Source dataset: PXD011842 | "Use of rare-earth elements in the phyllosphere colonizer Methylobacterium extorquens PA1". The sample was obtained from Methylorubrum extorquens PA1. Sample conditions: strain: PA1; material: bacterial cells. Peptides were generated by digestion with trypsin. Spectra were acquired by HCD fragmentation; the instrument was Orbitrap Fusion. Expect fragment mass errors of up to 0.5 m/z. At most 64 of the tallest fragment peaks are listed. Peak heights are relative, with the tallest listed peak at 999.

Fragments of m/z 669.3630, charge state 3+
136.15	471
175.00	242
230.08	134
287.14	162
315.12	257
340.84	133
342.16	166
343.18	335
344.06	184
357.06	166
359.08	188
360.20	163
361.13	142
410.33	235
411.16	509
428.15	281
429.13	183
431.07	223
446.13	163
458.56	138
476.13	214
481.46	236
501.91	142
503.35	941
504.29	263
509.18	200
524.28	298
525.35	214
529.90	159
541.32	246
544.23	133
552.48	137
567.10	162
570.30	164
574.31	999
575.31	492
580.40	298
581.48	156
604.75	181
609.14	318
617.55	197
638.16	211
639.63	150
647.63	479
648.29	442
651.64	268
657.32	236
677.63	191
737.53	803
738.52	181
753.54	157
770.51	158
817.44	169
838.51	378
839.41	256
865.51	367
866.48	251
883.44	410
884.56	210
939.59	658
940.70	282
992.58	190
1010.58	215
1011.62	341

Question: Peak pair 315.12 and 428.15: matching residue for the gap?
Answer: Taking the difference yields 113.03, in agreement with leucine or isoleucine (L/I), residue mass 113.08.

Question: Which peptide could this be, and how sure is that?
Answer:
#1 QWLILDNIATTYAGSALR, probability 0.99

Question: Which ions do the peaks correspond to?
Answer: 574.31 = y6, 503.35 = y5, 737.53 = y7, 939.59 = y17²⁺ or y9, 411.16 = b3-NH3, 575.31 = y6 isotope, 136.15 = Y immonium, 883.44 = b7, 838.51 = y8, 865.51 = b7-H2O, 524.28 = b4-NH3, 428.15 = b3, 504.29 = y5 isotope, 315.12 = b2, 839.41 = y8 isotope, 541.32 = b4, 175.00 = y1, 1010.58 = y10, 884.56 = b7 isotope, 738.52 = y7 isotope, 287.14 = a2

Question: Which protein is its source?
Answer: Sulfite reductase [NADPH] hemoprotein beta-component (cysI, A9W4X6), residues 125 to 142.

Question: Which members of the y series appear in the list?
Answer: y1, y5, y6, y7, y8 and y10.

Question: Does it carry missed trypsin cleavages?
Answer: Zero.